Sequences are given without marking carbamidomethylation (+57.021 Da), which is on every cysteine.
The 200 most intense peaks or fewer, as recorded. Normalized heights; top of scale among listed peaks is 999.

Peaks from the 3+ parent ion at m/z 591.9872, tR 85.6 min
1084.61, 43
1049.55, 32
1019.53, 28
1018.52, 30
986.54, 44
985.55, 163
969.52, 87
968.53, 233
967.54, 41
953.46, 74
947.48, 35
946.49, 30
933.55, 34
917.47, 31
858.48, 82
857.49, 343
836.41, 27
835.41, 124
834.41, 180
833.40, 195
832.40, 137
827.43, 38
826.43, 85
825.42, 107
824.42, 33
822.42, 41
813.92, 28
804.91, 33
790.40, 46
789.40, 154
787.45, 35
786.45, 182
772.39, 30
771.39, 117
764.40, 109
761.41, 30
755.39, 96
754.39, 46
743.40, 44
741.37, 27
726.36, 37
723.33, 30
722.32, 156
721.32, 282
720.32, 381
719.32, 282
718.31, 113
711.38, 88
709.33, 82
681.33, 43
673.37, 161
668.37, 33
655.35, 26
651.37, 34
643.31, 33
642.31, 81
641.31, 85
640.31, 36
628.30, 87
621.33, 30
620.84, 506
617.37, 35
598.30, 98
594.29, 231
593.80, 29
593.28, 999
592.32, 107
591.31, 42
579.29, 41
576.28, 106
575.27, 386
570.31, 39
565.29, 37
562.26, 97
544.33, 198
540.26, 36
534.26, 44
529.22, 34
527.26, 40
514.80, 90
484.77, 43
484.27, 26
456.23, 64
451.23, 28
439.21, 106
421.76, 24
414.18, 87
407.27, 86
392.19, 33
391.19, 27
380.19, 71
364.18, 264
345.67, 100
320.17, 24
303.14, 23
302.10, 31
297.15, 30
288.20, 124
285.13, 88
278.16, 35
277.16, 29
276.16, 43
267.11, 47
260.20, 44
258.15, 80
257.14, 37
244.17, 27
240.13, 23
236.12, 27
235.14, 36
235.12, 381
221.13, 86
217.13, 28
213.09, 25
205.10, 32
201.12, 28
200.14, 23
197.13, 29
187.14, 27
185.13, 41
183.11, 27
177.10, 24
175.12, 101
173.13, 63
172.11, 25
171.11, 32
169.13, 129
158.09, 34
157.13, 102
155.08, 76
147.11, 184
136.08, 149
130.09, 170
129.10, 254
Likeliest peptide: HPFGPGPVQALEHFLK
Confidence: 99%
Formula: C85H124N22O20
Theoretical neutral mass: 1772.9362 Da
Explained intensity: 35%
Backbone bonds with an ion: 12 of 15
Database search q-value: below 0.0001
From protein: Dipeptidase (pepV, Q8DTT4)
Protein's organism: Streptococcus mutans
Measured neutral mass: 1772.940 Da
Fragment matches:
129.10 y1-H2O
130.09 y1-NH3
147.11 y1
235.12 b2
236.12 b2 isotope
260.20 y2
297.15 b6++
345.67 b7++
364.18 b3-H2O
380.19 internal-LEH
407.27 y3
414.18 internal-EHF
439.21 b4
451.23 internal-ALEH
456.23 internal-PFGPG
484.27 y8-H2O++
484.77 y8-NH3++
527.26 internal-LEHF
544.33 y4
575.27 b6-H2O
576.28 b6-H2O isotope
655.35 y5-H2O
668.37 y12++
673.37 y5
761.41 y14-H2O++
771.39 b8-H2O
772.39 b8-H2O isotope
786.45 y6
787.45 y6 isotope
789.40 b8
790.40 b8 isotope
857.49 y7
917.47 b9
967.54 y8-H2O
968.53 y8-NH3
985.55 y8
1084.61 y9

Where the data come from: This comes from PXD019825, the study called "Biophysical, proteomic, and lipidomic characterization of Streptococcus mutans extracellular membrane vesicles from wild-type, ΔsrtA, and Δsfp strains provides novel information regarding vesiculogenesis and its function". The sample originates from Streptococcus mutans serotype C. Recorded for this sample: material: cytoplasmic membrane; medium: Terleckyj defined medium; genotype: srtA deletion. Proteolytic enzyme: trypsin. Spectra from Q Exactive HF.